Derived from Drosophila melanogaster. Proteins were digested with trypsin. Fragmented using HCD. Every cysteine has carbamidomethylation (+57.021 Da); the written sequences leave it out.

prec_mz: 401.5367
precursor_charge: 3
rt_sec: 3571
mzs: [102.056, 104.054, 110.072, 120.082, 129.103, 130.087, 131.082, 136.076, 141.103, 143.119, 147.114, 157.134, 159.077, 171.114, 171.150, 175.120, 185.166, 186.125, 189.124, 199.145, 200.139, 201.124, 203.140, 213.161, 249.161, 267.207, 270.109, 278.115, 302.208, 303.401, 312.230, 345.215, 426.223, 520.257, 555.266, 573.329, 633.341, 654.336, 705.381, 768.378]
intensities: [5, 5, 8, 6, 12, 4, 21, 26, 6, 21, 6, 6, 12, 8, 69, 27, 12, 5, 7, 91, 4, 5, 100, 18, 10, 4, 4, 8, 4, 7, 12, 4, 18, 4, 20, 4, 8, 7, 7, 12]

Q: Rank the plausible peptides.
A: {"SALYNVEGGHR": "99%"}

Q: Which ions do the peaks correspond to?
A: 175.120 y1, 426.223 y4, 555.266 y5, 654.336 y6, 768.378 y7, 159.077 b2, 131.082 a2, 102.056 immonium E, 110.072 immonium H, 136.076 immonium Y